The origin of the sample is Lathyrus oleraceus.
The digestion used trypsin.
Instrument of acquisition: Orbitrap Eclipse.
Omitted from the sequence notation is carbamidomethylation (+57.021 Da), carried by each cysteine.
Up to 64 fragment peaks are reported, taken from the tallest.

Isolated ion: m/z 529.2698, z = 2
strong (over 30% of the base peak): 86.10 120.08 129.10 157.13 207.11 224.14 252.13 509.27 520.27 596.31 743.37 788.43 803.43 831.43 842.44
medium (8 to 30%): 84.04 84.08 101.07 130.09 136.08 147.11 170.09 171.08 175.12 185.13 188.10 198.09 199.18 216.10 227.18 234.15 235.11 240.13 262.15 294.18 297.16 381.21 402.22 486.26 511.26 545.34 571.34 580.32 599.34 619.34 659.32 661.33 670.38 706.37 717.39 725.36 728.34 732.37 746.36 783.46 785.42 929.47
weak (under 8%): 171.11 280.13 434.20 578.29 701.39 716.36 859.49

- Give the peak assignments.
  - y1, 147.11
- y2, 294.18
- y3, 381.21
- y5, 509.27
- y6, 596.31
- y7, 743.37
- y8, 842.44
- y9, 929.47
- b2, 216.10
- y1-H2O, 129.10
- y1-NH3, 130.09
- y6-H2O, 578.29
- y7-H2O, 725.36
- b2-H2O, 198.09
- b3-H2O, 297.16
- b7-H2O, 659.32
- a1, 101.07
- a2, 188.10
- precursor-H2O^2+, 520.27
- internal-FS-CO, 207.11
- internal-FS, 235.11
- Imm-Q-NH3, 84.04
- Imm-K-NH3, 84.08
- Imm-F, 120.08

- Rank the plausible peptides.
  1) QSVFSGASFK (confidence 99%)
Probably co-isolated: ALLEKDIPSGNTISK/3 at m/z 529.30, with b2 185.13, y2 234.15, y6 619.34, b6 670.38, y7 706.37, b7 783.46, y8 803.43